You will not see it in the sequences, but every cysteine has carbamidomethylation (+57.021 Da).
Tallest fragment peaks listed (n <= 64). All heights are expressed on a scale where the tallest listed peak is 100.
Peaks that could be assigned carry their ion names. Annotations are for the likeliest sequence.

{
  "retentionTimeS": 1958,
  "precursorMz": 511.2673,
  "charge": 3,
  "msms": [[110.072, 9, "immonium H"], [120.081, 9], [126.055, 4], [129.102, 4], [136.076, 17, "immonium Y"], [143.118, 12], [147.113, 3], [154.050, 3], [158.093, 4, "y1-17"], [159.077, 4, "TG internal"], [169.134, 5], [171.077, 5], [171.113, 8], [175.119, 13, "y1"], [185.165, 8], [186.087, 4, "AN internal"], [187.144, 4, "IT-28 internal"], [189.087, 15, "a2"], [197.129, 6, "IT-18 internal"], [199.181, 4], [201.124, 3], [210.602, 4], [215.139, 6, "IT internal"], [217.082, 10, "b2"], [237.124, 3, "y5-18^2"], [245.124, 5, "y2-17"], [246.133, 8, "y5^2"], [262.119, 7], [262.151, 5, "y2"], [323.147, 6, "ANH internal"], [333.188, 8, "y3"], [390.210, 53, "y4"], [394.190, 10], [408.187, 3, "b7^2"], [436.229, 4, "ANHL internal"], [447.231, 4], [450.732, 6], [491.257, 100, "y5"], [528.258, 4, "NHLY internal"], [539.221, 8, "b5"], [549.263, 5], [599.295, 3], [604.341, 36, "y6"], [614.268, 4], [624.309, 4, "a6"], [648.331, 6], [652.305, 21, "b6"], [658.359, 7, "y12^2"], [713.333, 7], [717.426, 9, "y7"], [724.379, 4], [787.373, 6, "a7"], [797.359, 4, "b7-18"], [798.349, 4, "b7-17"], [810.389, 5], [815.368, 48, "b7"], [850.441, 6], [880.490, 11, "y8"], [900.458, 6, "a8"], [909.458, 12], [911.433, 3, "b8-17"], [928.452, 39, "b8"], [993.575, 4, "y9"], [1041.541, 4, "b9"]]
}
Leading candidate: SEANHLYIITGASR
Confidence: 99%
Modified residues: none; Error: +0.7 ppm; Backbone bonds with an ion: 10 of 13; Protein match: Dehydrogenase, related to short-chain alcohol dehydrogenases (H16_A1168, Q0KCG2); Position in protein: 2-15; Precursor neutral mass: 1530.780 Da

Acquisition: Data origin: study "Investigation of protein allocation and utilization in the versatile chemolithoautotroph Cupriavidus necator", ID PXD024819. Origin (species): Cupriavidus necator H16. Experimental condition: strain: H16 (DSM 428); genome: GCA_000009285.2; material: whole cells; setting: chemostat steady state; medium: minimal medium, ammonium limitation (fructose carbon source); dilution rate: 0.20 per hour. Digestion: trypsin. Fragmentation was carried out by HCD, with Q Exactive HF as the instrument.